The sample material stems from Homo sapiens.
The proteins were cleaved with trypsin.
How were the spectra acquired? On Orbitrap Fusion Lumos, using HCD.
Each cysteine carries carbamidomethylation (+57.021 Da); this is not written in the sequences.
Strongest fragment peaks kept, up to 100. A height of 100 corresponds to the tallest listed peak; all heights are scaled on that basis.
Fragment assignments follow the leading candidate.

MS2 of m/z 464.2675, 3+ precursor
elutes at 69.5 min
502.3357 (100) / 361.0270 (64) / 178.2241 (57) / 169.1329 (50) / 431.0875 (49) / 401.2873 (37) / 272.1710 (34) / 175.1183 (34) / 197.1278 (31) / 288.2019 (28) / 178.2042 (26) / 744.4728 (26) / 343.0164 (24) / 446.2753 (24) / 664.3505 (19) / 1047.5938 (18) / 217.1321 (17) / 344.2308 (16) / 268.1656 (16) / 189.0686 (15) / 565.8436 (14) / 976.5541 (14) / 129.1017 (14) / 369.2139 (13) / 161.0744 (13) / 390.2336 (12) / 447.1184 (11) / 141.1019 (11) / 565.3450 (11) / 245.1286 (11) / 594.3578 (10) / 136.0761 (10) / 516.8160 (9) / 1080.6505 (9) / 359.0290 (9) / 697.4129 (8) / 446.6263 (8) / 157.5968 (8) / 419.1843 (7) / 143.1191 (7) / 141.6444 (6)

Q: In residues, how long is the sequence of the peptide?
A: The peptide is 11 residues long.

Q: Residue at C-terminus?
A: Residue: arginine (R).

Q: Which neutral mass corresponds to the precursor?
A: 1389.781 Da, found by subtracting 1.00728 from the m/z and multiplying the difference by 3.

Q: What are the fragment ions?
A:
175.1183,y1
217.1321,a2
245.1286,b2
268.1656,int PVA
288.2019,y2
369.2139,int PVAT
401.2873,y3
502.3357,y4
744.4728,y5
976.5541,y7
1047.5938,y8

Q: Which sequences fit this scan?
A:
#1 FPVATMK[GG]TLLR [very strong]